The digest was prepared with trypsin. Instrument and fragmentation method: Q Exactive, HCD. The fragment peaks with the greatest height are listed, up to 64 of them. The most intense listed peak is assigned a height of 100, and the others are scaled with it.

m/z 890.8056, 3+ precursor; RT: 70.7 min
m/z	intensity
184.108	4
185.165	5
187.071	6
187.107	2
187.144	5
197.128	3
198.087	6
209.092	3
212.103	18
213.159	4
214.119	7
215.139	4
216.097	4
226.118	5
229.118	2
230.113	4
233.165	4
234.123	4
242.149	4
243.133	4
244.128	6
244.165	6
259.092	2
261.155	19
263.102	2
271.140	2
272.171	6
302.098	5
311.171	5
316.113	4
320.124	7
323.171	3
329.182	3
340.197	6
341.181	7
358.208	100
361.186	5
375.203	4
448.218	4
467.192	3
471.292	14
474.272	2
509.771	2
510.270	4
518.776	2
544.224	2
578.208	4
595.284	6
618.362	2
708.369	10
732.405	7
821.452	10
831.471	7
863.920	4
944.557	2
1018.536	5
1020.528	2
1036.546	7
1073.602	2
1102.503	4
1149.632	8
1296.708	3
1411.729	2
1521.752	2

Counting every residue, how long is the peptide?
Number of residues: 23.

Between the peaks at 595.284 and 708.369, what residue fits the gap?
The gap amounts to 113.085; the matching residue is leucine or isoleucine (L/I) at residue mass 113.084.

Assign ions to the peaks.
y2 +NK 261.155 | y3 +P 358.208 | y4 +I 471.292 | y5 +F 618.362 | y6 +N 732.405 | y7 +V 831.471 | y8 +L 944.557 | y9 +E 1073.602 | y13 1521.752 | b2 +KN[+0.9840] 244.128 | b4 +GF 448.218 | b5 +F 595.284 | b6 +L 708.369 | b7 +L 821.452 | b9 +NT 1036.546 | b9++ 518.776 | b10 +I 1149.632 | b11 +F 1296.708 | b12 +D 1411.729 | b15++ +GEE 863.920 | y3-H2O 340.197 | y3-NH3 341.181 | b2-H2O 226.118 | b4-NH3++ 216.097 | b9-H2O 1018.536 | b9-H2O++ 509.771 | b9-NH3++ 510.270 | internal PN-CO 184.108 | internal LV-CO 185.165 | internal GE 187.071 | internal TI-CO 187.144 | internal TI-H2O 197.128 | internal PN 212.103 | internal LV 213.159 | internal VN 214.119 | internal TI 215.139 | internal EL 243.133 | internal EE 259.092 | internal FD 263.102 | internal DGE 302.098 | internal LNT-H2O 311.171 | internal GEE 316.113 | internal N[+0.9840]GF 320.124 | internal LNT 329.182 | internal VNF 361.186 | internal NFI 375.203 | internal N[+0.9840]GFF 467.192 | internal LVNF 474.272

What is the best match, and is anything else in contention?
* KN[+0.9840]GFFLLNTIFDGEELVNFIPNK, 0.95

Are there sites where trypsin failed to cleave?
Cleavage was missed after K1, for a total of 1.

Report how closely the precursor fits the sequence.
With a calculated m/z of 890.7986, the error comes to +7.8 ppm.